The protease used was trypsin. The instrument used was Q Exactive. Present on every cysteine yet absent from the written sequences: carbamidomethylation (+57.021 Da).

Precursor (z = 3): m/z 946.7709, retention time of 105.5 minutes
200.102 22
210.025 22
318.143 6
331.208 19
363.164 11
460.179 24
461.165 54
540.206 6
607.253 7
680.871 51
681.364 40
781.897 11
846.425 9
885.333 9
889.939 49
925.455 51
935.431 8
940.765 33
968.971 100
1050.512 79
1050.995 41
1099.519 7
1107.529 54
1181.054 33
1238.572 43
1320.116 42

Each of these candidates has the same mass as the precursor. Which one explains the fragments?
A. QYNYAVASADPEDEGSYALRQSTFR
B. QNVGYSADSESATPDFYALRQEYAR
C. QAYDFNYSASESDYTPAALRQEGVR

QAYDFNYSASESDYTPAALRQEGVR, candidate C. How many b and y ions does each candidate match? 0 for A, 0 for B and 14 for C.

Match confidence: 99%
Annotated peaks: 331.208 (y3), 680.871 (y12++), 781.897 (y14++), 846.425 (y15++), 889.939 (y16++), 925.455 (y17++), 968.971 (y18++), 1050.512 (y19++), 1107.529 (y20++), 1181.054 (y21++), 1238.572 (y22++), 1320.116 (y23++), 200.102 (b2), 363.164 (b3), 460.179 (b4-H2O), 461.165 (b4-NH3), 607.253 (b5-H2O), 885.333 (b7-NH3), 940.765 (p-H2O+++), 540.206 (internal-YDFN)